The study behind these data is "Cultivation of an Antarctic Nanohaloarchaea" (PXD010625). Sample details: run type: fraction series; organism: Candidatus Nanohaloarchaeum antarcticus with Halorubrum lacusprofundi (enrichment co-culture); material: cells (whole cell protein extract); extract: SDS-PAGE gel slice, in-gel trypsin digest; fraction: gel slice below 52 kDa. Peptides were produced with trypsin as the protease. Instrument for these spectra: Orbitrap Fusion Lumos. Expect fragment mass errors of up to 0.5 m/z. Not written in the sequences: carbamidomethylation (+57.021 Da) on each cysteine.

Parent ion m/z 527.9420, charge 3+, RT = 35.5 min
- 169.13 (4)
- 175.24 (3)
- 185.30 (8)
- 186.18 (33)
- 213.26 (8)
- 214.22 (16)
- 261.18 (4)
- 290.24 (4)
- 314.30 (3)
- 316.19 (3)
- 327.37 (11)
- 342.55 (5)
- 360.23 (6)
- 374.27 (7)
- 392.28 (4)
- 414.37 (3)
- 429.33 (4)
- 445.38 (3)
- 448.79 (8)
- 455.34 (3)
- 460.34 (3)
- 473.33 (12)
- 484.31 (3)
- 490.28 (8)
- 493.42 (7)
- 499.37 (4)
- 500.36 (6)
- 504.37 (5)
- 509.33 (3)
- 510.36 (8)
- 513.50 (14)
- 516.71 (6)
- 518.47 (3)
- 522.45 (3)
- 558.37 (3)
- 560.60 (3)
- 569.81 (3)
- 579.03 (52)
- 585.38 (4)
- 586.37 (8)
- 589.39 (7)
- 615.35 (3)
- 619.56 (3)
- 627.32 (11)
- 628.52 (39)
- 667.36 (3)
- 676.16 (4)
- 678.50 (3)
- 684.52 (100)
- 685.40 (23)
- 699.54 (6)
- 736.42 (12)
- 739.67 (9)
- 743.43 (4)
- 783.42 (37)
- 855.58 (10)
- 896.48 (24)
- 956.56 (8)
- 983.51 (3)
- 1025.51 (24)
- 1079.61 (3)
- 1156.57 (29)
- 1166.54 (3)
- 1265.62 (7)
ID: NVLVMELVGHAEDR
How sure: almost certain
Formula: C67H112N20O22S | Matched intensity: 68% | Bonds covered: 11 of 13 | Residues whose order the peaks leave open: N1-V2, A11-E12
Annotation: y1 at 175.24 | a2 at 186.18 | b2 at 214.22 | y2 at 290.24 | y5^2+ at 314.30 | b3 at 327.37 | y7^2+ at 392.28 | y8^2+ at 448.79 | y4-NH3 at 473.33 | y4 at 490.28 | y9^2+ at 513.50 | y10-H2O^2+ at 569.81 | y10^2+ at 579.03 | y5 at 627.32 | y11^2+ at 628.52 | y6-NH3 at 667.36 | y6 at 684.52 | y6 13C at 685.40 | y7 at 783.42 | y8 at 896.48 | y9 at 1025.51 | y10 at 1156.57